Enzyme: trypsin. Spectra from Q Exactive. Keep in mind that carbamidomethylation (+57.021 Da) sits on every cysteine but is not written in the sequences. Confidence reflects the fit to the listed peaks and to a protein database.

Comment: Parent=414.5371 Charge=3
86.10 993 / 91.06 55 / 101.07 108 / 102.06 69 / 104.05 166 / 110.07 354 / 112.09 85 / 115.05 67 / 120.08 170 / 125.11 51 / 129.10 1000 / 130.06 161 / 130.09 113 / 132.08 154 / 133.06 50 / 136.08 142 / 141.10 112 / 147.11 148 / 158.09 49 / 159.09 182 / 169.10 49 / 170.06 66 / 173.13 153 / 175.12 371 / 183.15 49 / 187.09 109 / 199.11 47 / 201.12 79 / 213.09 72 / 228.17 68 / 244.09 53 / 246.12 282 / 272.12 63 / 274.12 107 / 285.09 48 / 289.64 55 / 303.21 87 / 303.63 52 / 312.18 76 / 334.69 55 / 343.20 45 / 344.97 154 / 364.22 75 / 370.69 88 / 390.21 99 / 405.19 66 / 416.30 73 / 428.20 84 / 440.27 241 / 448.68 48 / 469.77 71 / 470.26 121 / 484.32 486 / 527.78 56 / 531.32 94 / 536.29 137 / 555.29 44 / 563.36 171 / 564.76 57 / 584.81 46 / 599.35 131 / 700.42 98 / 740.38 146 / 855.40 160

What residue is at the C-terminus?
K (lysine).

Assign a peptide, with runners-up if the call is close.
#1 LSWDGQDHRK - 0.99

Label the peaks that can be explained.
{"y1": 147.11, "y2": 303.21, "y3": 440.27, "y4": 555.29, "y6": 740.38, "y6^2": 370.69, "y7": 855.40, "y7^2": 428.20, "y9^2": 564.76, "b2": 201.12, "y1-18": 129.10, "y1-17": 130.09, "a2": 173.13, "immonium L/I": 86.10, "immonium Q": 101.07, "immonium H": 110.07, "immonium R-17": 112.09, "immonium W": 159.09}

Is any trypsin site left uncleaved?
missed=1; after R9.

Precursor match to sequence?
The m/z calculates to 414.5389, so the error is -4.4 ppm.